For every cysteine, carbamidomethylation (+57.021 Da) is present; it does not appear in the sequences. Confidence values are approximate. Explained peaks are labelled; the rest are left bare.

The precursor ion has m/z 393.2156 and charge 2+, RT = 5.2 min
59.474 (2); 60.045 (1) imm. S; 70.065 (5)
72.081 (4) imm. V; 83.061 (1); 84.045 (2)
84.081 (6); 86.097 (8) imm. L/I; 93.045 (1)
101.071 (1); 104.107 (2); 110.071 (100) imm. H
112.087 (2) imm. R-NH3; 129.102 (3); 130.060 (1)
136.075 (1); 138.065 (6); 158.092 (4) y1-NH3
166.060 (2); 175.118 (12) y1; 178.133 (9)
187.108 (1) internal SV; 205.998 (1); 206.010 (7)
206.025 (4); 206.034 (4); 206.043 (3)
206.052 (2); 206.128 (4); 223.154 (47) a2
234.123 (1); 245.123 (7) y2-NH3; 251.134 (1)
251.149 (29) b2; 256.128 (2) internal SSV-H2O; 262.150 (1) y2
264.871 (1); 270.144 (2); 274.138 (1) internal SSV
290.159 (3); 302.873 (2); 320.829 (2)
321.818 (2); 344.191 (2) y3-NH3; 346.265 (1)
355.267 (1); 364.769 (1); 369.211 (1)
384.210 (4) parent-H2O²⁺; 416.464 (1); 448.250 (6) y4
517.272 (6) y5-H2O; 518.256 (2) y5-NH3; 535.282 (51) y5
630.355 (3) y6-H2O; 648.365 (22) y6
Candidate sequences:
1) HLSSVSR: 99%
Molecular formula: C32H56N12O11; Calculated monoisotopic mass: 784.4192 Da; Error: -3.2 ppm; Intensity explained: 78%; Bonds covered: 5 of 6; Source protein: Cytochrome b-c1 complex subunit 1, mitochondrial (Uqcrc1, Q9CZ13); Residues: 249-255; Protein's organism: Mus musculus

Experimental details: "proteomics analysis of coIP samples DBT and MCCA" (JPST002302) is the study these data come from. Organism: Mus musculus. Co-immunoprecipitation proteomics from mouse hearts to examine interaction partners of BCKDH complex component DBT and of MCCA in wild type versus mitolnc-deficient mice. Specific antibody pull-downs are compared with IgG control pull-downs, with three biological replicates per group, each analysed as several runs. Recorded for this sample: genotype: wild type; treatment: anti-MCCA antibody pull-down. The proteins were cleaved with trypsin. Spectra were recorded on Q Exactive using HCD fragmentation.